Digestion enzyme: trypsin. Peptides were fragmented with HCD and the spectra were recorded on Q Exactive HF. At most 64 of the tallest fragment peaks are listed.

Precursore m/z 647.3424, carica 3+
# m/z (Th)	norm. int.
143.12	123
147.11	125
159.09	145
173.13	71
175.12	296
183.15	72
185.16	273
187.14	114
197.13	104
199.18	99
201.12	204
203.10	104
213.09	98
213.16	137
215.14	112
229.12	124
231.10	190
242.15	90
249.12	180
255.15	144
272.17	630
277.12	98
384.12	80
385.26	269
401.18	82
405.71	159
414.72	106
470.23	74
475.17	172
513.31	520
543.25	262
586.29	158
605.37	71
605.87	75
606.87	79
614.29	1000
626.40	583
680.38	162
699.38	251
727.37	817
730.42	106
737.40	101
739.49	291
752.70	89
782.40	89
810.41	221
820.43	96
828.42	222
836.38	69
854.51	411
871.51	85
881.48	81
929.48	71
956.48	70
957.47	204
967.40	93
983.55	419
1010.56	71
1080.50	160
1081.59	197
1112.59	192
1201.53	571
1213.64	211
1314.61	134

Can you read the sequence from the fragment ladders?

The precursor ion (m/z 647.3424, charge 3+) has a neutral mass of 1939.005 Da.

y ions: C-terminus first, starting mass water plus a proton (19.018):
y1 175.12: +156.10 = R
y2 272.17: +97.05 = P
y3 385.26: +113.09 = L/I
y4 513.31: +128.05 = Q
y5 626.40: +113.09 = L/I
y6 739.49: +113.09 = L/I
y7 854.51: +115.02 = D
y8 983.55: +129.04 = E
y9 1112.59: +129.04 = E
y10 1213.64: +101.05 = T
End of the y ladder to MH+: 726.37 = a gap of unknown composition

b ladder (N-terminus first), start = proton (1.007):
b? 401.18: +400.17 = a gap of unknown composition
b? 543.25: +142.07 = a mass that would fit A + A
b? 614.29: +71.04 = A
b? 727.37: +113.08 = L/I
b? 828.42: +101.05 = T
b? 957.47: +129.05 = E
b? 1201.53: +244.06 = tentatively D + E, order unknown
b? 1314.61: +113.08 = L/I

These singly charged ions give only part of the sequence: <400.17><142.07>ALTEEDLLQLPR. Mass does not tell L from I, so L stands for either.

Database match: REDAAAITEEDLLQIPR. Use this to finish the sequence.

Gap 400.17 -> RED (400.171)
Gap 142.07 -> AA (142.074)
Whole peptide: calculated 1939.001 Da, measured 1939.005.

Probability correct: 0.99
Matched peaks:
175.12  y1
187.14  int(IT-CO)
197.13  int(IT-H2O)
201.12  int(DL-CO)
203.10  int(TE-CO)
213.09  int(TE-H2O)
215.14  int(IT)
229.12  int(DL)
231.10  int(TE)
242.15  int(LQ)
255.15  y2-NH3
272.17  y2
385.26  y3
401.18  b3
405.71  b8-H2O(2+)
414.72  b8(2+)
470.23  b9-H2O(2+)
475.17  int(TEED)
513.31  y4
543.25  b5
586.29  a6
614.29  b6
626.40  y5
699.38  y12(2+)
727.37  b7
739.49  y6
810.41  b8-H2O
828.42  b8
854.51  y7
957.47  b9
983.55  y8
1112.59  y9
1201.53  b11
1213.64  y10
1314.61  b12